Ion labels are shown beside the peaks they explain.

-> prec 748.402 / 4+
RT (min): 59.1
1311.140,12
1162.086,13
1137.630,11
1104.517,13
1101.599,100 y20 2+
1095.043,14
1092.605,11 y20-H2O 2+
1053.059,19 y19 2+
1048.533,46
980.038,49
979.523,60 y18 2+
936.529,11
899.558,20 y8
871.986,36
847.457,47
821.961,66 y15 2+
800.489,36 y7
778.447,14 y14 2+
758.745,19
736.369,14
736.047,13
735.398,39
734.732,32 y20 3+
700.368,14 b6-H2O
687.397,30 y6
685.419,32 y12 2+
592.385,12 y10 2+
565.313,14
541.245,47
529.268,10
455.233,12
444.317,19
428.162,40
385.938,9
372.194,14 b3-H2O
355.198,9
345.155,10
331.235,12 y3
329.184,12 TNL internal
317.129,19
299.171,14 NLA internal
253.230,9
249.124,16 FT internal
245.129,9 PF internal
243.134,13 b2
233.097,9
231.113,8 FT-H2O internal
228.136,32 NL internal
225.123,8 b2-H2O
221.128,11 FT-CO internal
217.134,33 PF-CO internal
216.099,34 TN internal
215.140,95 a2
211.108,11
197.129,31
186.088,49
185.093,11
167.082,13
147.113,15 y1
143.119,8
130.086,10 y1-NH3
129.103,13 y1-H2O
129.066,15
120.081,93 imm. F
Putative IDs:
- EIFTNLAPFSEVSADGEKRVLNLEALK 98%
Modifications: none; Measured neutral mass: 2989.579 Da

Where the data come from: The origin of the sample is Homo sapiens. Cleaved with trypsin. Fragmentation | HCD.